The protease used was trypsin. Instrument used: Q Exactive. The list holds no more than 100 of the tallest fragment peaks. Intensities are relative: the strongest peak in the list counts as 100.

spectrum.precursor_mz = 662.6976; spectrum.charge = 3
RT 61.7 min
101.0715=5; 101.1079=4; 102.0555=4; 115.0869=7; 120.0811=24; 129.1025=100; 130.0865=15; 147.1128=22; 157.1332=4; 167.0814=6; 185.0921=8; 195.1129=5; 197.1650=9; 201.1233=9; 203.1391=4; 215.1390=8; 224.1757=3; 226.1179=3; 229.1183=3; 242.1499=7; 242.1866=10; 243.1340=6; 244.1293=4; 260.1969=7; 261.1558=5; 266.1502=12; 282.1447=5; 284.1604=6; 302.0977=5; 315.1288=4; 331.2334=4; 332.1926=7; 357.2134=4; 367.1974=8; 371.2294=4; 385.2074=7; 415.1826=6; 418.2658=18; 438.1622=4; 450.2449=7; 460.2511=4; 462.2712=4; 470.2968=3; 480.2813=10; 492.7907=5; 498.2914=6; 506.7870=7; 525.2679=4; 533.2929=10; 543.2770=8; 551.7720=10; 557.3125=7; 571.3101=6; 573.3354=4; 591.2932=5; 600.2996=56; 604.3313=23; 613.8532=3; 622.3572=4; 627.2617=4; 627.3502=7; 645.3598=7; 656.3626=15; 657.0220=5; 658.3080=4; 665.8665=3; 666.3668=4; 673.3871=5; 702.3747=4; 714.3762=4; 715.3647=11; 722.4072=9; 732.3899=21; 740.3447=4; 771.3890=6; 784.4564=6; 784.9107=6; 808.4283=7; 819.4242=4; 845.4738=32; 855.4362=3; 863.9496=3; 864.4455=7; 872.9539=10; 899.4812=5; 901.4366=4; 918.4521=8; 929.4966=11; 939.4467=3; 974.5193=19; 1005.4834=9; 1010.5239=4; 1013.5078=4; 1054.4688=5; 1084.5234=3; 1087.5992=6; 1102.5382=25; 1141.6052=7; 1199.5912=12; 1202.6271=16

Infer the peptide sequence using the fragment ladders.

The neutral mass is 1985.071 Da for the 3+ precursor at m/z 662.6976.

y ions in order from the C-terminus, measured from water plus a proton (19.018):
y1 147.1128: +128.0950 = K
y2 260.1969: +113.0841 = L/I
y3 331.2334: +71.0365 = A
y4 418.2658: +87.0324 = S
y5 533.2929: +115.0271 = D
y6 604.3313: +71.0384 = A
y7 732.3899: +128.0586 = Q
y8 845.4738: +113.0839 = L/I
y9 974.5193: +129.0455 = E
y10 1087.5992: +113.0799 = L/I
y11 1202.6271: +115.0279 = D
Step from the last y ion to MH+: 783.45 = a stretch of undetermined residues

b ladder as read from the N-terminus, with a proton (1.007) as the base:
b2 242.1866: +241.1793 = possibly K + L/I (order not shown)
b3 371.2294: +129.0428 = E
b5 543.2770: +172.0476 = possibly D + G (order not shown)
b6 656.3626: +113.0856 = L/I
b7 784.4564: +128.0938 = K
b8 899.4812: +115.0248 = D
b10 1141.6052: +242.1240 = possibly E + L/I, or K + N (order not shown)

So far the sequence reads <241.1793>E<172.0476>LKDLELQADSALK, with masses in place of the unread parts. L is written for L/I.

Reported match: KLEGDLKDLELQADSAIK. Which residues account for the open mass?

- KL: calculated 241.179, observed 241.1793
- GD: calculated 172.048, observed 172.0476
Its calculated mass is 1985.068 Da, and the precursor gives 1985.071.

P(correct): 0.99
Peak assignments: y1 = 147.1128, y2 = 260.1969, y3 = 331.2334, y4 = 418.2658, y5 = 533.2929, y6 = 604.3313, y7 = 732.3899, y8 = 845.4738, y9 = 974.5193, y10 = 1087.5992, y11 = 1202.6271, y12++ = 665.8665, y13++ = 722.4072, y15++ = 808.4283, y16++ = 872.9539, y17++ = 929.4966, b2 = 242.1866, b3 = 371.2294, b5 = 543.2770, b6 = 656.3626, b7 = 784.4564, b8 = 899.4812, b8++ = 450.2449, b9++ = 506.7870, b10 = 1141.6052, b10++ = 571.3101, b14++ = 784.9107, b16++ = 863.9496, y1-H2O = 129.1025, y1-NH3 = 130.0865, y4-NH3++ = 201.1233, y7-H2O = 714.3762, y7-NH3 = 715.3647, y16-NH3++ = 864.4455, b2-H2O = 224.1757, b5-H2O = 525.2679, b15-H2O++ = 819.4242, b16-NH3++ = 855.4362, a1 = 101.1079, p-NH3+++ = 657.0220, internal LE-CO = 215.1390, internal DL = 229.1183, internal LQ = 242.1499, internal LE = 243.1340, internal KD = 244.1293, internal EGD = 302.0977, internal QAD = 315.1288, internal DLK = 357.2134, internal LEGD = 415.1826, internal LKDL = 470.2968, imm Q = 101.0715, imm E = 102.0555, y12++ isotope = 666.3668